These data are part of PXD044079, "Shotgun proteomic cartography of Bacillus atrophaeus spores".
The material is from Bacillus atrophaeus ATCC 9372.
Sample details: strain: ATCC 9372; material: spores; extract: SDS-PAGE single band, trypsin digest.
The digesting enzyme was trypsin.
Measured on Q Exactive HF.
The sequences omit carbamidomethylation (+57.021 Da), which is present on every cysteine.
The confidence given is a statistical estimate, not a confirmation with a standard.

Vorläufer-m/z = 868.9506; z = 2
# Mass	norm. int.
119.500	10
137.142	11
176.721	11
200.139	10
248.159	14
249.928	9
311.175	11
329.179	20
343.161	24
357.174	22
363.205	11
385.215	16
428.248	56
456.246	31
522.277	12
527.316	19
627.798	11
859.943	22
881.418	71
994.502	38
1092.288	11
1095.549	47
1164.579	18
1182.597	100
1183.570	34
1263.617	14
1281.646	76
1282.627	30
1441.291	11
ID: VGEGIVSTIGSSQHHTK
Certainty: near certain
PTMs: none
Formula: C73H121N23O26
Calculated mass: 1735.8853 Da
Precursor error: +0.8 ppm
Bonds covered: 8 of 16
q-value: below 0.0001
Order not shown by the fragments: V1-G4, V6-S7, G10-Q13, T16-K17
Assigned peaks: 248.159: y2+, 385.215: y3+, 522.277: y4+, 881.418: y8+, 994.502: y9+, 1095.549: y10+, 1281.646: y12+, 343.161: b4+, 456.246: b5+, 1164.579: y11-H2O+, 428.248: a5+, 859.943: precursor-H2O++, 357.174: internal GEGI